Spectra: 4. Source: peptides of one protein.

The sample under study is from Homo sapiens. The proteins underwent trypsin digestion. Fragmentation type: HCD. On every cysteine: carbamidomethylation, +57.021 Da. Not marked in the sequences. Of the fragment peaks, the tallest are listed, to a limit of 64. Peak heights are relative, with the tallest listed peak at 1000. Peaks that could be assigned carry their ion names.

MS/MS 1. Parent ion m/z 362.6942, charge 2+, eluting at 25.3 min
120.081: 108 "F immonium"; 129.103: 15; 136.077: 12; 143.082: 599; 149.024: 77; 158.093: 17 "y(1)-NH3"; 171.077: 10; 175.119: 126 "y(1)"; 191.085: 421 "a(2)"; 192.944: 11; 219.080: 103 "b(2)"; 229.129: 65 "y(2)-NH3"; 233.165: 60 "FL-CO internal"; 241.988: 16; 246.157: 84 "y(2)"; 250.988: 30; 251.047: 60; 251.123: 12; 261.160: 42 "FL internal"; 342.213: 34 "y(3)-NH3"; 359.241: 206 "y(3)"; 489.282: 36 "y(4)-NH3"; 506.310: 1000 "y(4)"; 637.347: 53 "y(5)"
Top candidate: SMFLAR
Match probability: 99%

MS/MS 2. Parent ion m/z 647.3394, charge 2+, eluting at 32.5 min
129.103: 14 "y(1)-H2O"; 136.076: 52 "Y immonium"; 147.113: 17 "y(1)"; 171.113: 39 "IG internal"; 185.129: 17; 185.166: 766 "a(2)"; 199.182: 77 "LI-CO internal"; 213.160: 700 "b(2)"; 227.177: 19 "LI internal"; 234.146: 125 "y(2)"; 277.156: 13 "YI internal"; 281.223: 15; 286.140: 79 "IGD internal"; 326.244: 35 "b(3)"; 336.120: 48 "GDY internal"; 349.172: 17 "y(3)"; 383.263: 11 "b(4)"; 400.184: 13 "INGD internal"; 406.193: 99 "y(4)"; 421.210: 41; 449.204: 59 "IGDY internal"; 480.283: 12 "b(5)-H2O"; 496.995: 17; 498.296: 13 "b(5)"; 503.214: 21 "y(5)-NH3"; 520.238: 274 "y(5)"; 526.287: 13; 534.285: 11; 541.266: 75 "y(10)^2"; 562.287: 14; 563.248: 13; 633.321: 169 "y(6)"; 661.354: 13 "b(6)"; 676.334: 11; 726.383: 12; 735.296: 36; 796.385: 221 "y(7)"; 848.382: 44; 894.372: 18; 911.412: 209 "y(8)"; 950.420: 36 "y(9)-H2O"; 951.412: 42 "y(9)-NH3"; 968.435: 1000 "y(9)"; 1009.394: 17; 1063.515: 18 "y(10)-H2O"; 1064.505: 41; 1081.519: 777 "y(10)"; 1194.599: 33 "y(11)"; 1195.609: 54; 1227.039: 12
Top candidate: VLIGDYINGDSK
Match probability: 99%

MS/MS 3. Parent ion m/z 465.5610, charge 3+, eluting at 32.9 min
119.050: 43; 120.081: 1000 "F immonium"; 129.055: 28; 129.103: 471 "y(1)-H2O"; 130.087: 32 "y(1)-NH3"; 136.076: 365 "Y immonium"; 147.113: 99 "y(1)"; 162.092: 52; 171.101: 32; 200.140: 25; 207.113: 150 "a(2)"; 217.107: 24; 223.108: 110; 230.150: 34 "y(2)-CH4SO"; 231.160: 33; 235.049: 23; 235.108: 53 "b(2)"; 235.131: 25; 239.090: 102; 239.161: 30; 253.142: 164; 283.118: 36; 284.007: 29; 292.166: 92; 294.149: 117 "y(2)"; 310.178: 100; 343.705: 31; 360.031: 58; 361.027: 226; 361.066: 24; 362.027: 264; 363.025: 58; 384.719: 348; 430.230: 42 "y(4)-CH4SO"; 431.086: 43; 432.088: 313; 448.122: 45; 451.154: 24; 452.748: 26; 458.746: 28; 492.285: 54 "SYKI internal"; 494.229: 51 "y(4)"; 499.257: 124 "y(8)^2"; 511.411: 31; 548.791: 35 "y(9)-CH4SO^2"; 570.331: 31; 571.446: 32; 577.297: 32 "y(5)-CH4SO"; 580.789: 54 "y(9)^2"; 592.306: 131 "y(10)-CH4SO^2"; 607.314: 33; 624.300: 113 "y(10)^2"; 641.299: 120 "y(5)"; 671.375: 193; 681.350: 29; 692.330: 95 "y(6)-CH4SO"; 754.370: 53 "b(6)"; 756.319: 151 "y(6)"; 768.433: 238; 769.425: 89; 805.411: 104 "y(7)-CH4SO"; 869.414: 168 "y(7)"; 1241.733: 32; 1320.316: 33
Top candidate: FSYKIDFAEM(+15.99)K
Match probability: 99%

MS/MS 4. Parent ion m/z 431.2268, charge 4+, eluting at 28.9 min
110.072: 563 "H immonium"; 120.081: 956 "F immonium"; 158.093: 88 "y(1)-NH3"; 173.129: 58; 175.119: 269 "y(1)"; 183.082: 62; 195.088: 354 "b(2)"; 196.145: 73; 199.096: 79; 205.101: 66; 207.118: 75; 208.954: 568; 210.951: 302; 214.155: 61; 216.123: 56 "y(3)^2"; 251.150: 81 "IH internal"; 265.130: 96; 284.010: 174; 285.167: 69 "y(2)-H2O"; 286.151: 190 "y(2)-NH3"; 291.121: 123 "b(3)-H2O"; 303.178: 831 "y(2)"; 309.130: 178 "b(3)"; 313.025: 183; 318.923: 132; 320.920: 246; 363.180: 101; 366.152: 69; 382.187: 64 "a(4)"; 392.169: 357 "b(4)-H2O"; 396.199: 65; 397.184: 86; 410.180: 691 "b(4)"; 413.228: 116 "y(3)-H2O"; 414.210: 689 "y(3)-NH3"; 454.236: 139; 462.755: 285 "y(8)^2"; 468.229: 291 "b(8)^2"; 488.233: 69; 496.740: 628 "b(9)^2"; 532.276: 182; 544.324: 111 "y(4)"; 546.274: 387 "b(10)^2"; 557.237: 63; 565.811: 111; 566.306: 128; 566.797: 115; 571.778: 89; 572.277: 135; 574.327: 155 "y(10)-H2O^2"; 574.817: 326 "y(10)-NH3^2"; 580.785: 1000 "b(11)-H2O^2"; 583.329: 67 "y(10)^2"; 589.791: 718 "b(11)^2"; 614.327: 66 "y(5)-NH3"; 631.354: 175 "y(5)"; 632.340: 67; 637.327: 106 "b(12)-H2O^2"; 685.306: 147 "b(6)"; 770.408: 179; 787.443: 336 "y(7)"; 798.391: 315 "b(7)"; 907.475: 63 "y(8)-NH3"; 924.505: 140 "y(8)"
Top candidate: HGNTFQIHGVSLQQR
Match probability: 99%

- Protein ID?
  Protein mono-ADP-ribosyltransferase PARP11 (PARP11, Q9NR21).

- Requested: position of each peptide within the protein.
  FSYKIDFAEMK (82-92), HGNTFQIHGVSLQQR (254-268), SMFLAR (276-281), VLIGDYINGDSK (282-293).

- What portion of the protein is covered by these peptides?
  44 of 338 residues, which is 13%.